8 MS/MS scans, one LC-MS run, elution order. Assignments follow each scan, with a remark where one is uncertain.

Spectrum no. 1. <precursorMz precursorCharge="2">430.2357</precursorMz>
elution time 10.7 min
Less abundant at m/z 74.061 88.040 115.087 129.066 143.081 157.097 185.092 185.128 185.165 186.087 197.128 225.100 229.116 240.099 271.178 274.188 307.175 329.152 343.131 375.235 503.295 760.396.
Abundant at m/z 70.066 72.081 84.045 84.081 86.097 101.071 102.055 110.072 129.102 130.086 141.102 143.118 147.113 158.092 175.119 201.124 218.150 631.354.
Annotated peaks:
mz,ion
175.119,y1
274.188,y2
375.235,y3
503.295,y4
631.354,y5
760.396,y6
229.116,b2
158.092,y1-NH3
307.175,y5-H2O^2
201.124,a2
72.081,imm(V)
74.061,imm(T)
84.045,imm(E-H2O)
101.071,imm(Q)
102.055,imm(E)
Candidate sequences:
* VEQQTVR [near certain]
PTMs: none
Elemental formula: C35H62N12O13
Bonds covered: 6 of 6
Observed mass: 858.457 Da

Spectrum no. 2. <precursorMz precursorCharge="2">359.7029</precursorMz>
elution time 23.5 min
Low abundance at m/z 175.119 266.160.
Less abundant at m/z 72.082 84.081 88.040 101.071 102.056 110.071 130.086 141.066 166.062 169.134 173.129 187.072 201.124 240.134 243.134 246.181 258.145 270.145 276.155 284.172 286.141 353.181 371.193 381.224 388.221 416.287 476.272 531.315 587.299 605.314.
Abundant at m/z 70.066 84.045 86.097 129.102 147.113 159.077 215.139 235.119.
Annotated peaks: no assignments
Candidate sequences: not identified
Observed mass: 717.391 Da

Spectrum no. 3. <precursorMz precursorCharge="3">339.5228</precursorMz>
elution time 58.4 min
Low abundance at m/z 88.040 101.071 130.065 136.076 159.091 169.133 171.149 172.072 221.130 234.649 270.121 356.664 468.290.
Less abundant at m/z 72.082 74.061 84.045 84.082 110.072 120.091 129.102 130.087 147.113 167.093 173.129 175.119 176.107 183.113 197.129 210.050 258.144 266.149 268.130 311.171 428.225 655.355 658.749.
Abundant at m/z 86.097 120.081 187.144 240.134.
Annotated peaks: no assignments
Candidate sequences: not identified
Observed mass: 1015.547 Da

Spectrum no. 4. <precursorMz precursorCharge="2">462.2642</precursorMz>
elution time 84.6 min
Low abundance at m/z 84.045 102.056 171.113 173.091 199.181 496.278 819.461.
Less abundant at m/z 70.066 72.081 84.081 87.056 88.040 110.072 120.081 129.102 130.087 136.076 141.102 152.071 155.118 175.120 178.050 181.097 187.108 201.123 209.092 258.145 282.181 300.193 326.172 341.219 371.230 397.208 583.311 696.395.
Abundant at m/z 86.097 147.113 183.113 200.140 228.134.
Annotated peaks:
mz,ion
147.113,y1
341.219,y3
258.145,b2
583.311,b5
129.102,y1-H2O
130.087,y1-NH3
70.066,imm(P)
72.081,imm(V)
84.045,imm(E-H2O)
84.081,imm(K-NH3)
102.056,imm(E)
Candidate sequences:
* KEVEPPPK [long shot]
* AVEKYSVK [long shot]
Observed mass: 922.514 Da

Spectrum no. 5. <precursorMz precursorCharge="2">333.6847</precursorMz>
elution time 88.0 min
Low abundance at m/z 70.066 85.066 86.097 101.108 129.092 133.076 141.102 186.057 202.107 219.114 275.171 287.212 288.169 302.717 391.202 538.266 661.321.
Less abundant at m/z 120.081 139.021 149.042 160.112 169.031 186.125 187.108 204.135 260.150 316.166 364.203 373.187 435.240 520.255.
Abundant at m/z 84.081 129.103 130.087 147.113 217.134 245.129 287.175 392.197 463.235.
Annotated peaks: no assignments
Candidate sequences: no confident match
Observed mass: 665.355 Da

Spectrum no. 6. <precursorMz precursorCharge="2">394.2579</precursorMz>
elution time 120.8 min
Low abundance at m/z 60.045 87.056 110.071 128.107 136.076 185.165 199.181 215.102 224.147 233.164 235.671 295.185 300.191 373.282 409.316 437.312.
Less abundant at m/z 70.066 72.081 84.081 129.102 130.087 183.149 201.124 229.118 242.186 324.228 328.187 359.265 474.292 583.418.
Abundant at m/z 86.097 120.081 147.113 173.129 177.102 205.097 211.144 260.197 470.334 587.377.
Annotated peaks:
mz,ion
147.113,y1
260.197,y2
373.282,y3
470.334,y4
235.671,y4^2
583.418,y5
205.097,b2
129.102,y1-H2O
130.087,y1-NH3
242.186,y2-H2O
177.102,a2
183.149,internal-LP-CO
211.144,internal-LP
324.228,internal-LPI
437.312,internal-LPII
70.066,imm(P)
84.081,imm(K-NH3)
86.097,imm(L/I)
120.081,imm(F)
Candidate sequences:
* GFLPIIK [very likely]
PTMs: none
Elemental formula: C40H66N8O8
Bonds covered: 5 of 6
Observed mass: 786.501 Da

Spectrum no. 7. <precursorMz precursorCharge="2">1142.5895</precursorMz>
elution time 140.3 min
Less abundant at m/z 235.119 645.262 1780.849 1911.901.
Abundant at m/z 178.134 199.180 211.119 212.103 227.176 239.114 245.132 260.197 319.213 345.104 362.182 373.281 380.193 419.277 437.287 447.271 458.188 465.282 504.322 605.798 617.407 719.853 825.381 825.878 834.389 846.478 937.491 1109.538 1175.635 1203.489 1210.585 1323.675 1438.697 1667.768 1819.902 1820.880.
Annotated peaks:
mz,ion
260.197,y2
373.281,y3
504.322,y4
617.407,y5
846.478,y7
1175.635,y10
227.176,b2
465.282,b4
937.491,b8
447.271,b4-H2O
825.381,b15-NH3^2
199.180,a2
437.287,a4
345.104,internal-DND
458.188,internal-LDND
825.878,b15-NH3^2 isotope
Candidate sequences:
* IITHPNFNGNTLDNDIMLIK via the M+1 peak [very likely]
PTMs: none
Elemental formula: C101H163N27O31S
Bonds covered: 9 of 19
Observed mass: 2283.164 Da (M+1 peak)

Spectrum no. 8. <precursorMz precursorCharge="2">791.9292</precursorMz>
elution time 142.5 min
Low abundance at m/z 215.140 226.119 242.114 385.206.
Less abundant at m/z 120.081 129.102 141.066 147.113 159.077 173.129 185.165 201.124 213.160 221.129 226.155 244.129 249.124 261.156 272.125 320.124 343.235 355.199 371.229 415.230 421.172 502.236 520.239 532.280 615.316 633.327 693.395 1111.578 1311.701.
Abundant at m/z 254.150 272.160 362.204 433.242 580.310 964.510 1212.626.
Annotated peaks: no assignments
Candidate sequences: not identified
Observed mass: 1581.844 Da

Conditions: Organisms in this study: Caenorhabditis elegans and Homo sapiens. The peptides result from digestion with trypsin. Instrument = Q Exactive HF; fragmentation = HCD.